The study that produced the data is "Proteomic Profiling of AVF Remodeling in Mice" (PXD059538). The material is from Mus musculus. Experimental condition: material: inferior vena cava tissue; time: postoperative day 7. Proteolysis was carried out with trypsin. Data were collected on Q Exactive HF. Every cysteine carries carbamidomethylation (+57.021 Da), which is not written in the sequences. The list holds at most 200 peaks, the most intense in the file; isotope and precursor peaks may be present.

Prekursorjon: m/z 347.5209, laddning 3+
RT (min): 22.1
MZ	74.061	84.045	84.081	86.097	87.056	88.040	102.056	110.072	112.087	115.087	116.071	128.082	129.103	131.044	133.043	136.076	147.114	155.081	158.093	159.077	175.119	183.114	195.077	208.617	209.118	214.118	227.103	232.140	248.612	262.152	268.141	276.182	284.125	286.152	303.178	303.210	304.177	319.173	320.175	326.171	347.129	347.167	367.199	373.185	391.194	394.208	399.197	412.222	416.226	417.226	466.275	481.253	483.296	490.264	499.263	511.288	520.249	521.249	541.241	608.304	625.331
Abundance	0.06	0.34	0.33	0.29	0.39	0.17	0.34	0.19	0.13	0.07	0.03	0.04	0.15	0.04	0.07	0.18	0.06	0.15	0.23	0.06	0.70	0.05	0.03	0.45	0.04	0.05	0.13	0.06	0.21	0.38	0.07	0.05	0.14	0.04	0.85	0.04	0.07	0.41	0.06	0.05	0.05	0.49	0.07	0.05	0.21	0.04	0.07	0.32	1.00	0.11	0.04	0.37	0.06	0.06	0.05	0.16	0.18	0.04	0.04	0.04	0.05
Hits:
1. KGPEVNPGSR - confident
Cleavages seen: 6 of 9; Stretches of unproven order: K1-E4
Fragment assignments:
mz,ion
84.045,immonium E-H2O
84.081,immonium K-NH3
87.056,immonium N
102.056,immonium E
112.087,immonium R-NH3
158.093,y1-NH3
175.119,y1
208.617,y4²⁺
209.118,y4²⁺ isotope
262.152,y2
284.125,int(GPE)
319.173,y3
320.175,y3 isotope
326.171,int(PEV)
394.208,b4-H2O
399.197,y4-NH3
412.222,b4
416.226,y4
417.226,y4 isotope
483.296,a5
511.288,b5
608.304,b6-NH3
625.331,b6